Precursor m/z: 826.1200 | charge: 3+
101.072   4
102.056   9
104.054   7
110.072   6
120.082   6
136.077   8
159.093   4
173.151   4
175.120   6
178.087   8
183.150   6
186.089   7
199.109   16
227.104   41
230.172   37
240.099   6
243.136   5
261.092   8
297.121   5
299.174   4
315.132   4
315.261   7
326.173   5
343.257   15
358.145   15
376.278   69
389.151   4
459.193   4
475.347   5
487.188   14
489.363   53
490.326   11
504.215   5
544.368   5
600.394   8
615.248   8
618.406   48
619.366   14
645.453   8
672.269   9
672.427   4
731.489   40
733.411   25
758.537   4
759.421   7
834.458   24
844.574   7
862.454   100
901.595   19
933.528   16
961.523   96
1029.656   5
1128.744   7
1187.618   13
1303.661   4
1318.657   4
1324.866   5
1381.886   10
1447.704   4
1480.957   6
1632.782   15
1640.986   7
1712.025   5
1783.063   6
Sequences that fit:
- [TMT6plex]-LFENEVPEMEQGLLEIK[TMT6plex] (99%)
Molecular formula: C106[13C]8H184N22[15N]2O34S
Error: +1.8 ppm
Protein: Transcription termination/antitermination protein NusA (nusA, Q0K9B8)
Location: 210-226
Order not shown by the fragments: P7-E8
Identified fragments: {"376.28": "y(1)", "489.36": "y(2)", "618.41": "y(3)", "731.49": "y(4)", "844.57": "y(5)", "901.60": "y(6)", "1029.66": "y(7)", "343.26": "b(1)", "490.33": "b(2)", "619.37": "b(3)", "733.41": "b(4)", "862.45": "b(5)", "961.52": "b(6)", "1187.62": "b(8)", "1318.66": "b(9)", "1447.70": "b(10)", "1632.78": "b(12)", "600.39": "y(3)-H2O", "315.26": "a(1)", "834.46": "a(5)", "933.53": "a(6)", "186.09": "internal QG", "199.11": "internal PE-CO", "227.10": "internal PE", "243.14": "internal LE", "261.09": "internal EM", "297.12": "internal EQG-H2O", "299.17": "internal QGL", "315.13": "internal EQG", "326.17": "internal EVP", "358.15": "internal PEM", "389.15": "internal MEQ", "487.19": "internal PEME", "615.25": "internal PEMEQ", "672.27": "internal PEMEQG", "101.07": "Imm-Q", "102.06": "Imm-E", "104.05": "Imm-M", "120.08": "Imm-F", "230.17": "tag ion"}

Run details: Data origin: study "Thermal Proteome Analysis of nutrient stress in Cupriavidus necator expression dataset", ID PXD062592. Sample: Cupriavidus necator H16. Sample details: strain: H16; material: cells. The protease here was trypsin. The measurements were made on Q Exactive. Peaks come from MaxQuant's processed lists, in which most multiply charged fragments are given as 1+.